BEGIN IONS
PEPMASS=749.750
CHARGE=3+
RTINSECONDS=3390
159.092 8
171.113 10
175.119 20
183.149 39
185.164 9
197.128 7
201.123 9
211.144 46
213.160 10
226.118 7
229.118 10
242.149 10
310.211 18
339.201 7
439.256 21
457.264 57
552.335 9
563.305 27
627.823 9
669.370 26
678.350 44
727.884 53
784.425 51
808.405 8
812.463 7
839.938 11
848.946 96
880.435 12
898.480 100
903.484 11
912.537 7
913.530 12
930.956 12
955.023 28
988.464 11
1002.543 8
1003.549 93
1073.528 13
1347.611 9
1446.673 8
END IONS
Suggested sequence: AGIPLVEIVTEPDVRSPEVAR [99%]
Modified residues: none; Molecular formula: C99H167N27O32; Calculated mass: 2246.2270 Da; Share of listed intensity explained: 85%; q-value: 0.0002; Protein match: Aspartyl/glutamyl-tRNA(Asn/Gln) amidotransferase subunit B (gatB, Q0RDI4); Protein's organism: Frankia alni; Order not fixed by the main ion series: A1-I3, P12-D13, V14-A20
Peak identities: 171.113 [internal-GI] | 175.119 [y1] | 183.149 [internal-IP-CO] | 185.164 [internal-LV-CO] | 201.123 [internal-VT] | 211.144 [internal-IP] | 213.160 [internal-LV] | 229.118 [internal-VE] | 242.149 [b3] | 310.211 [internal-PLV] | 339.201 [b4] | 439.256 [internal-PLVE] | 457.264 [y8++] | 552.335 [internal-PLVEI] | 563.305 [y10++] | 627.823 [y11++] | 669.370 [y18+++] | 678.350 [y12++] | 727.884 [y13++] | 784.425 [y14++] | 839.938 [y15-H2O++] | 848.946 [y15++] | 898.480 [y16++] | 955.023 [y17++] | 1003.549 [y18++]

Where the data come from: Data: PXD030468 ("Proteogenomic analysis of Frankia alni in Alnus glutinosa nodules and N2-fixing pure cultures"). Sample source (organism): Frankia alni. Sample details: strain: ACN14a. Protease for the digest: trypsin. MS/MS acquired on Q Exactive HF.